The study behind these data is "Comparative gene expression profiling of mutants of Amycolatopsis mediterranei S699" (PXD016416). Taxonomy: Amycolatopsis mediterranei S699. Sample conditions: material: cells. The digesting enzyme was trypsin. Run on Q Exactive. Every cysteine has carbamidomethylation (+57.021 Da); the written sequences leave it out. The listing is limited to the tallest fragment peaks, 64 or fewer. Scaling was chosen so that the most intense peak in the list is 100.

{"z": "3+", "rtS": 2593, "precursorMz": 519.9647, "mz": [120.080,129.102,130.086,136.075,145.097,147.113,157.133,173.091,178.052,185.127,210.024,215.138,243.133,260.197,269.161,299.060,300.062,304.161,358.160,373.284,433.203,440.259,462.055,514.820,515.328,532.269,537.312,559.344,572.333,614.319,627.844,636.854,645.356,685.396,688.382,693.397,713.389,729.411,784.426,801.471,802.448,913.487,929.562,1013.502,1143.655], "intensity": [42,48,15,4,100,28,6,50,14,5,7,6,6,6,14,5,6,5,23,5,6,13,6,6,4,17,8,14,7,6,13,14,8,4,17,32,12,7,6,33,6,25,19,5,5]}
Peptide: TALEDVKLEGELIK, secure
Calculated mass: 1556.8661 Da | Cleavages seen: 11 of 13 | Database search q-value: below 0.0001 | Observed mass: 1556.872 Da | Order taken from the database: T1-A2, G10-E11
Peak annotations: 147.113 is y1, 260.197 is y2, 373.284 is y3, 559.344 is y5, 688.382 is y6, 801.471 is y7, 929.562 is y8, 514.820 is y9++, 1143.655 is y10, 572.333 is y10++, 636.854 is y11++, 693.397 is y12++, 173.091 is b2, 129.102 is y1-H2O, 130.086 is y1-NH3, 627.844 is y11-H2O++, 145.097 is a2, 157.133 is internal AL-CO, 185.127 is internal AL, 215.138 is internal LE-CO, 243.133 is internal LE, 358.160 is internal LED